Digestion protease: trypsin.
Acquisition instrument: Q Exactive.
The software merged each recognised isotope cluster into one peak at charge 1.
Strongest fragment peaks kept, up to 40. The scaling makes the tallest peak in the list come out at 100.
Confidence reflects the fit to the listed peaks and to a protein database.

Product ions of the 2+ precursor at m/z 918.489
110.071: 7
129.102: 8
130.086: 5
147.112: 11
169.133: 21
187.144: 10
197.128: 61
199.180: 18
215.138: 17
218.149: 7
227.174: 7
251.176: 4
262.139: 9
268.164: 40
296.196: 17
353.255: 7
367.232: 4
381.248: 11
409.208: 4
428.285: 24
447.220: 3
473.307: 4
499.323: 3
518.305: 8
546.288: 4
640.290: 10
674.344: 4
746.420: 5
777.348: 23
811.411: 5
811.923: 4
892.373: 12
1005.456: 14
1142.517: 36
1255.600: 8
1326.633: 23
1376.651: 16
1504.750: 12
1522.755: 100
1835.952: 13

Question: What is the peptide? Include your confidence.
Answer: ITVPVAIHLDHGSSFDK, probability 99%

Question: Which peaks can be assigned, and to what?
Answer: 147.112 = y1, 262.139 = y2, 409.208 = y3, 640.290 = y6, 777.348 = y7, 892.373 = y8, 1005.456 = y9, 1142.517 = y10, 1255.600 = y11, 1326.633 = y12, 1522.755 = y14, 811.411 = y15++, 215.138 = b2, 129.102 = y1-H2O, 130.086 = y1-NH3, 1504.750 = y14-H2O, 197.128 = b2-H2O, 296.196 = b3-H2O, 187.144 = a2, 1835.952 = precursor, 268.164 = internal-PVA, 367.232 = internal-VPVA, 381.248 = internal-PVAI, 518.305 = internal-PVAIH, 110.071 = imm. H

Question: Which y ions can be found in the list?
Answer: y1, y2, y3, y6, y7, y8, y9, y10, y11, y12, y14 and y15.